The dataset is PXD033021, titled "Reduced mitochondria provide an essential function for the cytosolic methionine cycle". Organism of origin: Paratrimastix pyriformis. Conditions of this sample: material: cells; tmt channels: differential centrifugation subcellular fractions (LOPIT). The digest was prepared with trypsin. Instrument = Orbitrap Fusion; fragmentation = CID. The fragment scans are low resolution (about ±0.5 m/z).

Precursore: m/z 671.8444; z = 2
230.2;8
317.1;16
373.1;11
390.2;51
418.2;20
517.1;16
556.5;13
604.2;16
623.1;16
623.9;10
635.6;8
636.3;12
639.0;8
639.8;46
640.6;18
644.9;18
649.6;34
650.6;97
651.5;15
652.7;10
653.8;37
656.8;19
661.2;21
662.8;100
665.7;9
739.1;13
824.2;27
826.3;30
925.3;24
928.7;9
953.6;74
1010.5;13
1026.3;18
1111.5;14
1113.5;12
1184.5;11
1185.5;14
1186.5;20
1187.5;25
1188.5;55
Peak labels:
y7	739.1
y8 +S	826.3
y9 +V	925.3
y10 +T	1026.3
b1 +(+229.16)-S	317.1
b2 +T	418.2
b3 +V	517.1
b4 +S	604.2
b5 +G	661.2
b6 +Y	824.2
b7 +E	953.6
b8 +G	1010.5
b9 +T	1111.5
y4-NH3	373.1
y4 or a2	390.2
precursor-H2O 2+	662.8
Suggested sequence: (+229.16)-STVSGYEGTGR
Probability: 99%
Error: +1.1 ppm
Explained intensity: 47%
Backbone bonds with an ion: 9 of 10
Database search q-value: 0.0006
Protein's organism: Paratrimastix pyriformis
Termini: one end was not made by the enzyme
Order not shown by the fragments: G10-R11